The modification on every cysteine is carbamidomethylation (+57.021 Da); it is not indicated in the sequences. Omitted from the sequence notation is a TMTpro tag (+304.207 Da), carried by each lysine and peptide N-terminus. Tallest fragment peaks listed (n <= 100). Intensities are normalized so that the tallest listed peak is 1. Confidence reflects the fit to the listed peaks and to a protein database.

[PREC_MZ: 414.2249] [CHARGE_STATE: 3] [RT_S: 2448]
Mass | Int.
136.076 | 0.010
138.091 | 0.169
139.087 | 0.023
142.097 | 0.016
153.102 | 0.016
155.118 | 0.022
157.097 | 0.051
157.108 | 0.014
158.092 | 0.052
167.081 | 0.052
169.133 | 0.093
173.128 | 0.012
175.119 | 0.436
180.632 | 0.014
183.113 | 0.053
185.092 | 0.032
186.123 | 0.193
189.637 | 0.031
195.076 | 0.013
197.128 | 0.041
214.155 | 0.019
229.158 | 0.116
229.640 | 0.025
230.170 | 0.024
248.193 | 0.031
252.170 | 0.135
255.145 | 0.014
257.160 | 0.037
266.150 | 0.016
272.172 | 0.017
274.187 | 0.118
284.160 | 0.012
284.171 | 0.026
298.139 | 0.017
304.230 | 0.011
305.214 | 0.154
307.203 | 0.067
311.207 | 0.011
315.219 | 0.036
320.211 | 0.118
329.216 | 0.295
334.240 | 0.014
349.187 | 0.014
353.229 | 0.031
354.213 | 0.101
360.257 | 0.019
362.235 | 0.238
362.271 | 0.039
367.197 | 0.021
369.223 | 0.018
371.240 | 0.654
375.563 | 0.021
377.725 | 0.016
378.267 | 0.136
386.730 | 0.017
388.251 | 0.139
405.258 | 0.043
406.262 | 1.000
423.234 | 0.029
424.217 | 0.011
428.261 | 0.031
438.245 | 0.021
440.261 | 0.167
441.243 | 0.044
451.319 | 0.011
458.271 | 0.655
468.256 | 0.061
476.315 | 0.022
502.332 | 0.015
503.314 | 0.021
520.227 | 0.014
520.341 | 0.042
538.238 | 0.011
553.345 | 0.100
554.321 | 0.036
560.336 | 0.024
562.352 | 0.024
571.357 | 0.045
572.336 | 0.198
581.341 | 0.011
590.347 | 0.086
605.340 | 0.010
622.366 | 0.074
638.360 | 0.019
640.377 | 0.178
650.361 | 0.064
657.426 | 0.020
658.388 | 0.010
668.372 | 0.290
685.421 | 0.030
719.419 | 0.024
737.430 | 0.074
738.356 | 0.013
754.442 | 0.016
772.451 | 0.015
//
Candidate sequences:
1) TPS[+79.9663]ISPVR, likely
2) TPSIS[+79.9663]PVR, long shot
The site of the modification is ambiguous.
Organism: Homo sapiens
Peaks accounted for for the first candidate:
- b1, 406.262
- y4, 458.271
- y3, 371.240
- y1, 175.119
- b3-H3PO4, 572.336
- y3++, 186.123
- y6-H3PO4, 640.377
- y4-H2O, 440.261
- whole tag, 305.214
- a1, 378.267
- y2, 274.187
- y3-NH3, 354.213
- y5-H2O, 553.345
- int PV-CO, 169.133
- y7-H3PO4, 737.430
- y1-NH3, 158.092
- int SP-H2O, 167.081
- int SP-CO, 157.097
- y5, 571.357
- y4-NH3, 441.243
- int PV, 197.128
- y2-NH3, 257.160
- int SP, 185.092
- y3-H2O, 353.229
- b4-H3PO4, 685.421
- y4++, 229.640
- b2, 503.314
- y7-H3PO4++, 369.223
- int SPV-H2O, 266.150
- b5-H3PO4, 772.451
- y1-H2O, 157.108
- y6, 738.356
- int SPV, 284.160

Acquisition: The sample was prepared from Homo sapiens. Sample conditions: run type: fraction series; extract: Fe-NTA phosphopeptide enrichment; fraction: 14. Proteins were proteolysed with trypsin. MS2 spectra: HCD, acquired on Orbitrap Ascend.